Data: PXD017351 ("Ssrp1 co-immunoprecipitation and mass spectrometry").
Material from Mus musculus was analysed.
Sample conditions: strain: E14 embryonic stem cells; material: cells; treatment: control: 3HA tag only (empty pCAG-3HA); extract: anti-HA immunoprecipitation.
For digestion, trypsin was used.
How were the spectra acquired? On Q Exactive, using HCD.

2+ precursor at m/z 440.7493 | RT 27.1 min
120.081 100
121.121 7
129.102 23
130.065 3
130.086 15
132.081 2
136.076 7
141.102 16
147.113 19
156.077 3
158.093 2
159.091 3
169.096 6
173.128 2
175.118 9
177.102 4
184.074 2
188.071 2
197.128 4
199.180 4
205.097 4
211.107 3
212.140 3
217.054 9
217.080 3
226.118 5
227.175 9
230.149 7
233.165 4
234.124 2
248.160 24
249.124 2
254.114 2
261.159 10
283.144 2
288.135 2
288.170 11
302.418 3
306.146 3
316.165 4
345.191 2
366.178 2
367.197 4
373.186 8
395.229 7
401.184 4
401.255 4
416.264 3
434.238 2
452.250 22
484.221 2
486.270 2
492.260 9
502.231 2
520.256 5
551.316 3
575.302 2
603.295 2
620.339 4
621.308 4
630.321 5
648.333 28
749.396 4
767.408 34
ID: IFQPFTK, 95%
PTMs: none; Molecular formula: C44H65N9O10; Precursor error: -1.6 ppm; Share of listed intensity explained: 54%; Bonds covered: 5 of 6; Observed mass: 879.484 Da
Peak annotations:
120.081  imm. F
129.102  y1-H2O
130.086  y1-NH3
147.113  y1
226.118  int QP
230.149  y2-H2O
233.165  a2
248.160  y2
249.124  int FT
261.159  b2
373.186  int FQP
395.229  y3
486.270  b4
520.256  int FQPF
620.339  y5
749.396  y6-H2O
767.408  y6